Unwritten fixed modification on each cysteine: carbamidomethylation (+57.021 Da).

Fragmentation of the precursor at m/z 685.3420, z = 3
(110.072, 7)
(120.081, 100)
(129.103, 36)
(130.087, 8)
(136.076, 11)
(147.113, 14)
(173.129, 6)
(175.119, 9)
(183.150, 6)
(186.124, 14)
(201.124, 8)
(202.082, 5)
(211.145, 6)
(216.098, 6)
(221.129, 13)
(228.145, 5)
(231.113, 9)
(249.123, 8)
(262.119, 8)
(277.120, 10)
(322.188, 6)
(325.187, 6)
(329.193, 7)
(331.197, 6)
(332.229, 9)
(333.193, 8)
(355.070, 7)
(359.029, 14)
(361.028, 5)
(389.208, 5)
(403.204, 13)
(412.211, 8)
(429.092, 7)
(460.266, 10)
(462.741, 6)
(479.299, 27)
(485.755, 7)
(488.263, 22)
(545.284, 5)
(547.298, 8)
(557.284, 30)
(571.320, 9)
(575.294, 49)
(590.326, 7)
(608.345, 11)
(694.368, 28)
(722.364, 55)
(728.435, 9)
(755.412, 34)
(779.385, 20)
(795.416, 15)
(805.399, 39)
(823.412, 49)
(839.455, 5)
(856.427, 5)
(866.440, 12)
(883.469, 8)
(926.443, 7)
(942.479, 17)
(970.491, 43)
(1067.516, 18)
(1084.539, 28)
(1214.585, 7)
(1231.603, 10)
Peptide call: RAPYSFTFNSQFEFGKK
Estimated confidence: 99%
Chemical formula: C97H136N24O26 | Calculated mass: 2053.0058 Da | Precursor error: -0.8 ppm | Cleavages seen: 13 of 16 | Source protein: Growth/differentiation factor 9 (GDF9, O60383) | Position in protein: 192-208 | Precursor neutral mass: 2053.004 Da | Stretches of unproven order: R1-A2, P3-Y4, G15-K16
Peak labels:
(110.072, 7) n/a
(120.081, 100) imm. F
(129.103, 36) y1-H2O
(130.087, 8) y1-NH3
(136.076, 11) imm. Y
(147.113, 14) y1
(173.129, 6) n/a
(175.119, 9) n/a
(183.150, 6) n/a
(186.124, 14) internal GK
(201.124, 8) n/a
(202.082, 5) internal NS
(211.145, 6) n/a
(216.098, 6) internal SQ
(221.129, 13) internal FT-CO
(228.145, 5) b2
(231.113, 9) internal FT-H2O
(249.123, 8) internal FT
(262.119, 8) internal FN
(277.120, 10) internal FE
(322.188, 6) n/a
(325.187, 6) n/a
(329.193, 7) n/a
(331.197, 6) n/a
(332.229, 9) y3
(333.193, 8) internal FGK
(355.070, 7) n/a
(359.029, 14) n/a
(361.028, 5) n/a
(389.208, 5) n/a
(403.204, 13) b7-H2O++
(412.211, 8) b7++
(429.092, 7) n/a
(460.266, 10) a4
(462.741, 6) n/a
(479.299, 27) y4
(485.755, 7) y8++
(488.263, 22) b4
(545.284, 5) n/a
(547.298, 8) a5
(557.284, 30) b5-H2O
(571.320, 9) n/a
(575.294, 49) b5
(590.326, 7) y5-H2O
(608.345, 11) y5
(694.368, 28) a6
(722.364, 55) b6
(728.435, 9) n/a
(755.412, 34) y6
(779.385, 20) n/a
(795.416, 15) a7
(805.399, 39) b7-H2O
(823.412, 49) b7
(839.455, 5) n/a
(856.427, 5) n/a
(866.440, 12) y7-NH3
(883.469, 8) y7
(926.443, 7) n/a
(942.479, 17) n/a
(970.491, 43) b8
(1067.516, 18) y9-NH3
(1084.539, 28) n/a
(1214.585, 7) y10-NH3
(1231.603, 10) y10

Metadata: The analysed material came from Homo sapiens. The fragments were produced by HCD.